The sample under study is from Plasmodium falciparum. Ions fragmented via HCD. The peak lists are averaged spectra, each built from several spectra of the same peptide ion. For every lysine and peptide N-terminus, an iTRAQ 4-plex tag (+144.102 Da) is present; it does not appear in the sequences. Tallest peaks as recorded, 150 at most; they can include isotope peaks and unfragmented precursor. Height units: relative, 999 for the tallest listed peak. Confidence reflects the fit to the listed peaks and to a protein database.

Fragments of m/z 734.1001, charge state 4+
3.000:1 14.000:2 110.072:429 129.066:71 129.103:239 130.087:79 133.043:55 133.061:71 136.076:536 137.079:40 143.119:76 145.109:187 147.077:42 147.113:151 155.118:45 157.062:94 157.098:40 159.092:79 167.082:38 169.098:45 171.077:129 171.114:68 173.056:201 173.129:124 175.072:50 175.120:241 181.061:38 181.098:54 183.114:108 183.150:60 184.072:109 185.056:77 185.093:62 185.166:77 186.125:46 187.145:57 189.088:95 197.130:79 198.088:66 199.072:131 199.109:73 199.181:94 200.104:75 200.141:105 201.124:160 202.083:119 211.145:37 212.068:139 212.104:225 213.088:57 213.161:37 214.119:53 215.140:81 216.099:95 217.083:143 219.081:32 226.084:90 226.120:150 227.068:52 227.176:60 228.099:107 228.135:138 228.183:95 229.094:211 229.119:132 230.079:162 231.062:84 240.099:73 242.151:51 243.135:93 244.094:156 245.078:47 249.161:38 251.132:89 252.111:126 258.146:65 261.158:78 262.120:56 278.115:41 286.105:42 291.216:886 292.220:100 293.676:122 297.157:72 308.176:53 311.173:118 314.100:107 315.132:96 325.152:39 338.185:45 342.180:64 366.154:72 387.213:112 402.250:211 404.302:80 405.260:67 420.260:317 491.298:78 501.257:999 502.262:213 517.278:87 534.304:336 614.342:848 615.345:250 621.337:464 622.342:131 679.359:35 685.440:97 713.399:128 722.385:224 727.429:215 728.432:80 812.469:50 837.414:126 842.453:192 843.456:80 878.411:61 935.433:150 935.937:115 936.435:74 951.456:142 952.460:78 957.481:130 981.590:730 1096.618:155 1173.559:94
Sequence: QNNILDDTDMSIHNNLNDTSNEK [99%]
Mods: only the fixed ones
Cleavages seen: 16 of 22
Peak identities: b3 = 501.257, y1 = 291.216, b4 = 614.342, y4 = 621.337, immonium H = 110.072, y3 = 534.304, y2 = 420.260, b4 M+1 = 615.345, y5 = 722.385, b5 = 727.429, b3 M+1 = 502.262, y2-18 = 402.250, int. NN = 229.094, b6 = 842.453, whole tag = 145.109, int. ND = 230.079, int. SI = 201.124, int. NE = 244.094, b15^2 = 935.433, int. DT = 217.083, y7 = 951.456, int. NI = 228.135, int. LD = 229.119, y4 M+1 = 622.342, int. DT-18 = 199.072, b7 = 957.481, int. TS-18 = 171.077, int. HN = 252.111, y6 = 837.414, int. SI-28 = 173.129, int. SN = 202.083, y4^2 = 311.173, b15^2 M+1 = 935.937, b2 = 387.213, int. SN-18 = 184.072, int. SI-18 = 183.114, int. NI-28 = 200.141, y1 M+1 = 292.220, int. NE-28 = 216.099, int. TS = 189.088, int. IL-28 = 199.181, b9 = 1173.559, int. NE-18 = 226.084, y3-17 = 517.278, int. DD = 231.062, b5 M+1 = 728.432, b6 M+1 = 843.456, y7 M+1 = 952.460, b15^2 M+2 = 936.435, int. HNN = 366.154, int. NNI = 342.180, b14^2 = 878.411, int. IL = 227.176, int. SIH = 338.185, int. MS = 219.081